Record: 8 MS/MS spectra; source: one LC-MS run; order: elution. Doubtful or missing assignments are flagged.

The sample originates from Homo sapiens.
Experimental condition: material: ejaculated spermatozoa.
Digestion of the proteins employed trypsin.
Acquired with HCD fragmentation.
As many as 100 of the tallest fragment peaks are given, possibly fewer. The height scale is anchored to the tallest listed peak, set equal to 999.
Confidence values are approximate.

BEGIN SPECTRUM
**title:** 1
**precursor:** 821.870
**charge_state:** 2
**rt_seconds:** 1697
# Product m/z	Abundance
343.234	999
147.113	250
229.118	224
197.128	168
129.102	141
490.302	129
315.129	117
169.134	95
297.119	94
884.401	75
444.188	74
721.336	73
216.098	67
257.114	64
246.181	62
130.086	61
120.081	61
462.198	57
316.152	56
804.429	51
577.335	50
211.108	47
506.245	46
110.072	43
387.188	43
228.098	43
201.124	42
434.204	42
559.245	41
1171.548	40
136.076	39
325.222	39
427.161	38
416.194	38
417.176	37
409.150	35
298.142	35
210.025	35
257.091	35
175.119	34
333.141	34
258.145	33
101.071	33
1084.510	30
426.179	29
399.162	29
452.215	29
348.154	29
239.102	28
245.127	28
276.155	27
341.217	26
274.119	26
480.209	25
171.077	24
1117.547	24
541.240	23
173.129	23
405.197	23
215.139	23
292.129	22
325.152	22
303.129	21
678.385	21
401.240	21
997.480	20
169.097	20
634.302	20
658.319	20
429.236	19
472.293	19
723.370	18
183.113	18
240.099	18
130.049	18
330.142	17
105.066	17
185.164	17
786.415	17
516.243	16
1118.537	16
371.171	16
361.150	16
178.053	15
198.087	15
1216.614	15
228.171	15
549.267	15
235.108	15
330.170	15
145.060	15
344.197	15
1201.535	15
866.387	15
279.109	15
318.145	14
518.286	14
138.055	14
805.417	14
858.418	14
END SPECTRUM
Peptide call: (+42.01)-DVSQSSIYSQTEEK
Reliability: 0.90
Peak assignments:
imm(Q): 101.07
y1-H2O: 129.10
a1: 130.05
y1-NH3: 130.09
imm(Y): 136.08
y1: 147.11
a2: 229.12
b2-H2O: 239.10
b2: 257.11
y2-H2O: 258.15
y2: 276.16
internal SQS: 303.13
a3: 316.15
y3-H2O: 387.19
y3: 405.20
internal YSQT: 480.21
y4: 506.25
y5: 634.30
y6: 721.34
y7-H2O: 866.39
y7: 884.40
y8: 997.48
y9: 1084.51
y10: 1171.55

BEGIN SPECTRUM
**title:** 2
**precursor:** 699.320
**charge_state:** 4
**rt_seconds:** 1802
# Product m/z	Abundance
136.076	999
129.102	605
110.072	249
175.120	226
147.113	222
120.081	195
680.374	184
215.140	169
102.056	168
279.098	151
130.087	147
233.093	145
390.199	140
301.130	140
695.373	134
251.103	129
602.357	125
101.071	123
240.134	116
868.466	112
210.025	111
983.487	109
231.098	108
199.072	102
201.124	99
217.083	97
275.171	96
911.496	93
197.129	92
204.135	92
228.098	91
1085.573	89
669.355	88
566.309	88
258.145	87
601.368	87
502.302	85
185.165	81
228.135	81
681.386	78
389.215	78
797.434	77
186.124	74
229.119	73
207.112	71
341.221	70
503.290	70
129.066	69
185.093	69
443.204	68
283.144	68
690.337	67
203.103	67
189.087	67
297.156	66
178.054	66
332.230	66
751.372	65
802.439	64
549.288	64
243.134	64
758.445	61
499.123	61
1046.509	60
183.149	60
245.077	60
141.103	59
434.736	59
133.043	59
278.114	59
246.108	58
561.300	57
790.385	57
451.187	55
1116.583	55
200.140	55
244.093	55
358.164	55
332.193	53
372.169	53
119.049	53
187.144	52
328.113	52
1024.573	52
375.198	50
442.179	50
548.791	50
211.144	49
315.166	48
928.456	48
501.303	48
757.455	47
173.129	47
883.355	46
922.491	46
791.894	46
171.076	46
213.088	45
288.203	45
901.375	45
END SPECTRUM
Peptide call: YDTEMGEKQEELEDLDAVHREEK selected as M+1
Reliability: 0.90
Peak assignments:
imm(Q): 101.07
imm(E): 102.06
imm(H): 110.07
y1-H2O: 129.10
y1-NH3: 130.09
imm(Y): 136.08
y1: 147.11
y3(2+): 203.10
a2: 251.10
y2-H2O: 258.15
b2: 279.10
internal GEK-H2O: 297.16
internal GEK: 315.17
internal LED: 358.16
y7(2+): 434.74
y9(2+): 548.79
y9(2+) isotope: 549.29
y4: 561.30
y13(2+): 791.89
y6: 797.43
y7: 868.47
y8: 983.49

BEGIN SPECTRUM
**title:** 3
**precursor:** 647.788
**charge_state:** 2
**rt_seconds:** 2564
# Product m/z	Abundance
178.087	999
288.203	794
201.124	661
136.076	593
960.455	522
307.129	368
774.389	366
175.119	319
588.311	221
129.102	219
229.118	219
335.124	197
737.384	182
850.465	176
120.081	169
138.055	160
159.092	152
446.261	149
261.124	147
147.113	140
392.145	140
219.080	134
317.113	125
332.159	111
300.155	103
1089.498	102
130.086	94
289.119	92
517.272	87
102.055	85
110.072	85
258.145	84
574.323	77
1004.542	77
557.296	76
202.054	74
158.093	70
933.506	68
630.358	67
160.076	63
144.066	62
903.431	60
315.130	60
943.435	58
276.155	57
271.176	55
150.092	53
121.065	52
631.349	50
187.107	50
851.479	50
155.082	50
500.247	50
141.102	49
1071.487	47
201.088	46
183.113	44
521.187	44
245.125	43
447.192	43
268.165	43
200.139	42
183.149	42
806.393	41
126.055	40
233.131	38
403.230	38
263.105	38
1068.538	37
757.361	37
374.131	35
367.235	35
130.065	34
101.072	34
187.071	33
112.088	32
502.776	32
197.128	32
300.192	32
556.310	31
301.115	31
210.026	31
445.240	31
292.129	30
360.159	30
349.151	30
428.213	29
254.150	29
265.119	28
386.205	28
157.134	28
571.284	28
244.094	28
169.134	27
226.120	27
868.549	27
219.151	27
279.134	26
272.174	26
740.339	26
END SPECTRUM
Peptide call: (+42.01)-YEGEWANDLR
Reliability: 0.99
Peak assignments:
imm(E): 102.06
imm(R-NH3): 112.09
imm(Y): 136.08
y1-NH3: 158.09
imm(W): 159.09
y1: 175.12
a1: 178.09
internal EG: 187.07
internal DL-CO: 201.12
internal DL: 229.12
y2-NH3: 271.18
y2: 288.20
internal AND: 301.12
a2: 307.13
b2-H2O: 317.11
b2: 335.12
b3-H2O: 374.13
y3-NH3: 386.21
b3: 392.15
y3: 403.23
y4-NH3: 500.25
y4: 517.27
b4: 521.19
y5-NH3: 571.28
y5: 588.31
y6-NH3: 757.36
y6: 774.39
y7: 903.43
y8-NH3: 943.44
y8: 960.46
y9-H2O: 1071.49
y9: 1089.50

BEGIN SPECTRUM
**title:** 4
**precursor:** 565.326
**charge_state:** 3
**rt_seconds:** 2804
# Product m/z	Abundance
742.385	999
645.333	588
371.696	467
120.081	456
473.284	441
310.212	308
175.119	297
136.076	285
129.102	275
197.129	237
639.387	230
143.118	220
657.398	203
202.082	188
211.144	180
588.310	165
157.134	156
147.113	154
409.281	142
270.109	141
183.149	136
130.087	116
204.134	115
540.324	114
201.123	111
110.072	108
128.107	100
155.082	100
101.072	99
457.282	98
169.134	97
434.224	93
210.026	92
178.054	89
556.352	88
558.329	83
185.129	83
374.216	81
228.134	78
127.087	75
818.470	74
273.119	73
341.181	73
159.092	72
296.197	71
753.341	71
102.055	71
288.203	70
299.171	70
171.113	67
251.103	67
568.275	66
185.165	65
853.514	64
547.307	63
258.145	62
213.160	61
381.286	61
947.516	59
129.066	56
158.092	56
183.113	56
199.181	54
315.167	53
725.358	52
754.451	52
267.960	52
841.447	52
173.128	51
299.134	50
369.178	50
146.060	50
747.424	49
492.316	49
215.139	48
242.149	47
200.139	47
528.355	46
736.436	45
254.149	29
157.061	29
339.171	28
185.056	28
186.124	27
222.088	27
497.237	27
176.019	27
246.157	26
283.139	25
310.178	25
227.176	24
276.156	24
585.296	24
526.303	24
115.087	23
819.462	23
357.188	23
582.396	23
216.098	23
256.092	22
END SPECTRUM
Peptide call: VPIVFTPVVPGDVQAR
Reliability: 0.99
Peak assignments:
imm(Q): 101.07
imm(F): 120.08
internal PG-CO: 127.09
internal PG: 155.08
y1-NH3: 158.09
a2: 169.13
y1: 175.12
internal PI-CO: 183.15
internal IV-CO: 185.17
b2: 197.13
internal VQ-CO: 200.14
internal PI: 211.14
internal IV: 213.16
internal VQ: 228.13
y2: 246.16
internal VPG: 254.15
internal PGD: 270.11
internal PVV: 296.20
internal VQA: 299.17
b3: 310.21
y3-NH3: 357.19
internal VPGD: 369.18
y7(2+): 371.70
y3: 374.22
a4: 381.29
b4: 409.28
internal PIVF: 457.28
y4: 473.28
internal PGDVQ: 497.24
a5: 528.36
b5: 556.35
internal PIVFT: 558.33
internal PGDVQA: 568.28
y5: 588.31
b6-H2O: 639.39
y6: 645.33
b6: 657.40
y7-NH3: 725.36
b7-H2O: 736.44
y7: 742.39
b7: 754.45
y8: 841.45
b8: 853.51
Probably mixed in: SNAAGALM(+15.99)FATVITEGK (3+, m/z 566.29): y1 147.11, b2 202.08, y2 204.13, b3 273.12, y4 434.22, y5 547.31, b7 585.30, y7 747.42

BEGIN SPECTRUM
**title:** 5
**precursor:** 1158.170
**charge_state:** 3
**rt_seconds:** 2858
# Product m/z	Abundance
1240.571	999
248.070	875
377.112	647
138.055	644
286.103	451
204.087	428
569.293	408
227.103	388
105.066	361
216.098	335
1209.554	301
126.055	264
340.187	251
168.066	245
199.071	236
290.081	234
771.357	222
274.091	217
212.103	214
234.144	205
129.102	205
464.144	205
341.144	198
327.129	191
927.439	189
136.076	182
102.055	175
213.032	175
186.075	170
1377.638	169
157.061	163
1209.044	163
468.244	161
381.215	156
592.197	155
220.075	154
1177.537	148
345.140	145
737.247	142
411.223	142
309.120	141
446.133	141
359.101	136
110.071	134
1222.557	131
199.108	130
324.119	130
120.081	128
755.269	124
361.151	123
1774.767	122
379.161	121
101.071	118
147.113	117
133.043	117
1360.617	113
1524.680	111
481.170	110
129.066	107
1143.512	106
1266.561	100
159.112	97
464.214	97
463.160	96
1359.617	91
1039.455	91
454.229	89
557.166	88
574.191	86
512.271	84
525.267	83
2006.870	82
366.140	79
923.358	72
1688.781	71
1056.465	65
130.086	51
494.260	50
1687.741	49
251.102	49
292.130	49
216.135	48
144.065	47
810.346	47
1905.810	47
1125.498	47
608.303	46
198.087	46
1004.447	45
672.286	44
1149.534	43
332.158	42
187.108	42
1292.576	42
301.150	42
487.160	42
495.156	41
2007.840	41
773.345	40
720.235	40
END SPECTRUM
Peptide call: SC(+57.02)ESQYSVN(+0.98)PELATMSYFHPSEGVSDTSFSK
Reliability: 0.85
Not ruled out: SC(+57.02)ESQYSVNPELATMSYFHPSEGVSDTSFSK selected as M+1 - 0.15
Peak assignments (top candidate):
imm(Q): 101.07
imm(E): 102.06
imm(H): 110.07
imm(F): 120.08
y1-H2O: 129.10
y1-NH3: 130.09
imm(C(cam)): 133.04
imm(Y): 136.08
y1: 147.11
internal SV-CO: 159.11
internal SV: 187.11
internal SQ-H2O: 198.09
internal PE-CO: 199.11
internal SQ: 216.10
y2-H2O: 216.14
a2: 220.08
internal PE: 227.10
y2: 234.14
b2: 248.07
internal YS: 251.10
internal C(+57.02)E: 290.08
internal QY: 292.13
internal ESQ-H2O: 327.13
internal PEL: 340.19
internal ESQ: 345.14
b3-H2O: 359.10
internal SQY-H2O: 361.15
b3: 377.11
internal SQY: 379.16
y3: 381.22
internal PELA: 411.22
b4-H2O: 446.13
b4: 464.14
y4: 468.24
internal PELAT: 512.27
y5: 569.29
b5-H2O: 574.19
b5: 592.20
b6-H2O: 737.25
b6: 755.27
y7: 771.36
b8-H2O: 923.36
y9: 927.44
y19(2+): 1039.46
y10: 1056.47
y11-H2O: 1125.50
y11: 1143.51
y22(2+): 1209.04
y22(2+) isotope: 1209.55
y12-H2O: 1222.56
y12: 1240.57
y23(2+): 1266.56
y25(2+): 1359.62
y13-NH3: 1360.62
y13: 1377.64
y14: 1524.68
y15: 1687.74
y16: 1774.77
y17: 1905.81
y18: 2006.87

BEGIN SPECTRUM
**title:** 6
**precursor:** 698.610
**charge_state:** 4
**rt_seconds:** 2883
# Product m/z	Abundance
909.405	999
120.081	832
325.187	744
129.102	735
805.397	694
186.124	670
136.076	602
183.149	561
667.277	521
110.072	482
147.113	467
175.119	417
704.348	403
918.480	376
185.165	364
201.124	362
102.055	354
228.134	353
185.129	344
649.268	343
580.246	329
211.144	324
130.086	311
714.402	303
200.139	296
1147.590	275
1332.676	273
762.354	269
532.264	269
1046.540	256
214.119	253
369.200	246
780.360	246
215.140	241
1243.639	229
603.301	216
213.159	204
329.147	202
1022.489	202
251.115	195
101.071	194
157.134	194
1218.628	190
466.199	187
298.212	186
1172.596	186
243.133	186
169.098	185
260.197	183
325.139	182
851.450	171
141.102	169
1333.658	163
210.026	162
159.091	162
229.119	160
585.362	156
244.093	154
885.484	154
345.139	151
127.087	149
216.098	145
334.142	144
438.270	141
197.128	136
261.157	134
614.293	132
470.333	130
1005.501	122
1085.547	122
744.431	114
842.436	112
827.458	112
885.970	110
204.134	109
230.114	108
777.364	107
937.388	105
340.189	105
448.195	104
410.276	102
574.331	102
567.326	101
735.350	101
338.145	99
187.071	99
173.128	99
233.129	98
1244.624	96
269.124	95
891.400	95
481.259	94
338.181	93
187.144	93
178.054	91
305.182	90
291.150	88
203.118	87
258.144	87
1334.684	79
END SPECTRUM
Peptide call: (+42.01)-AHSQNSLELPININATQITTAYGHR
Reliability: 0.99
Peak assignments:
imm(Q): 101.07
imm(E): 102.06
imm(H): 110.07
imm(Y): 136.08
y1: 175.12
b2: 251.12
b6-H2O(2+): 325.14
internal PIN: 325.19
b6(2+): 334.14
b3: 338.15
internal ELP: 340.19
y3: 369.20
internal LPIN: 438.27
b4-H2O: 448.20
b4: 466.20
y4: 532.26
b5: 580.25
y5: 603.30
b6-H2O: 649.27
b6: 667.28
y6: 704.35
b7-H2O: 762.35
b7: 780.36
y7: 805.40
y16(2+): 885.48
b8-H2O: 891.40
b8: 909.41
y8: 918.48
b9: 1022.49
y9: 1046.54
y10: 1147.59
y11: 1218.63
y12: 1332.68

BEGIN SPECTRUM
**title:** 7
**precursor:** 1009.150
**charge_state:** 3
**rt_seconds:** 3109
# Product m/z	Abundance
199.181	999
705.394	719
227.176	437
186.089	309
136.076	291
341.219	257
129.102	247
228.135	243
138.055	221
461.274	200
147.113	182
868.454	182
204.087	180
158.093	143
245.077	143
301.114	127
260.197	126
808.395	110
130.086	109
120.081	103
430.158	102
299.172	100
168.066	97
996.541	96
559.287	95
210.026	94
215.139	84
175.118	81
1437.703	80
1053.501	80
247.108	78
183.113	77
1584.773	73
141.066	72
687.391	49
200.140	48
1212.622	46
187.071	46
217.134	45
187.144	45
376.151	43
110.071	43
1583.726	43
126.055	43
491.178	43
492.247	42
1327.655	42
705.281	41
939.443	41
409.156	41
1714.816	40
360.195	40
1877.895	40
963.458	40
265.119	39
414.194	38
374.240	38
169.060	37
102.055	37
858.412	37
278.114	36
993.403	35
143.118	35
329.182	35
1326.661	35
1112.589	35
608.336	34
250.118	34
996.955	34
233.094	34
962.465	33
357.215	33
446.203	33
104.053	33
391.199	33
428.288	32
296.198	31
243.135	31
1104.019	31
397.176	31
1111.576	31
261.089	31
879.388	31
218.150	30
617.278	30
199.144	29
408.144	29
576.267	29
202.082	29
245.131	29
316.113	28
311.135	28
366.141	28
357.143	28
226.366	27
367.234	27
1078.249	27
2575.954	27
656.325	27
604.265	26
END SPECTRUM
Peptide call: LLNADEYTLN(+0.98)YMEQNTDKYPFSNLK
Reliability: 0.70
Not ruled out: LLNADEYTLNYMEQNTDKYPFSNLK selected as M+1 - 0.10; LLNADEYTLNYMEQN(+0.98)TDKYPFSNLK - 0.05
Peak assignments (top candidate):
imm(E): 102.06
imm(M): 104.05
imm(F): 120.08
y1-H2O: 129.10
y1-NH3: 130.09
imm(Y): 136.08
y1: 147.11
internal NA-CO: 158.09
internal NA: 186.09
internal AD: 187.07
internal TL-CO: 187.14
a2: 199.18
internal LN-CO: 200.14
internal SN: 202.08
internal TL: 215.14
internal PF-CO: 217.13
b2: 227.18
internal LN: 228.14
internal ME-CO: 233.09
internal DE: 245.08
internal PF: 245.13
internal YT-H2O: 247.11
y2: 260.20
internal ME: 261.09
internal YT: 265.12
internal LNA: 299.17
internal NAD: 301.11
internal ADE: 316.11
b3: 341.22
y3-NH3: 357.22
y3: 374.24
internal DEY: 408.14
internal NADE: 430.16
internal PFSN: 446.20
y4: 461.27
internal PFSNL: 559.29
y5: 608.34
b6: 656.33
y6-H2O: 687.39
y6: 705.39
y7: 868.45
y15(2+): 939.44
y8: 996.54
y16(2+): 996.96
y17(2+): 1053.50
y18(2+): 1104.02
y9: 1111.58
y9 isotope: 1112.59
y10: 1212.62
y11: 1326.66
y11 isotope: 1327.66
y12-NH3: 1437.70
y14: 1714.82
y15: 1877.90

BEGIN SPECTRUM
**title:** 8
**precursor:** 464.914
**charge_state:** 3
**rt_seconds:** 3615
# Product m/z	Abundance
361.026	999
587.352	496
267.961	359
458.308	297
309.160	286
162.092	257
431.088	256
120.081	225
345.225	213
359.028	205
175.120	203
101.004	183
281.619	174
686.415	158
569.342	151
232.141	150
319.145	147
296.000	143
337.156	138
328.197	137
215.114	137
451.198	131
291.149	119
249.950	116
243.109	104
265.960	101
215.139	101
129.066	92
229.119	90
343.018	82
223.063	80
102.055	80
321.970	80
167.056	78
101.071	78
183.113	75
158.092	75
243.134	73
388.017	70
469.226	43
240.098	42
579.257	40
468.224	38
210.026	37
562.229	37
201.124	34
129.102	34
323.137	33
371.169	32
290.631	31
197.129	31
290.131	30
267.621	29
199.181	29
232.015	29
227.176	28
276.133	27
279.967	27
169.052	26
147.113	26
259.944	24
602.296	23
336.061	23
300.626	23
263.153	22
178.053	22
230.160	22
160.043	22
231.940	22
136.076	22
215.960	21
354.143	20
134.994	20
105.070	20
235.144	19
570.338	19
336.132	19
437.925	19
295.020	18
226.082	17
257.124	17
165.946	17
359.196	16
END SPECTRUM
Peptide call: (+42.01)-FFNQQVEILGR
Reliability: 0.99
Peak assignments:
imm(Q): 101.07
imm(E): 102.06
imm(F): 120.08
y1-NH3: 158.09
a1: 162.09
y1: 175.12
internal IL-CO: 199.18
internal VE-CO: 201.12
y2-NH3: 215.11
internal EI-CO: 215.14
internal IL: 227.18
internal VE: 229.12
y2: 232.14
internal NQ: 243.11
internal EI: 243.13
internal QQ: 257.12
a2: 309.16
b2-H2O: 319.15
y3-NH3: 328.20
b2: 337.16
y3: 345.23
internal NQQ: 371.17
b3: 451.20
y4: 458.31
b4-NH3: 562.23
y5-H2O: 569.34
b4: 579.26
y5: 587.35
y6: 686.42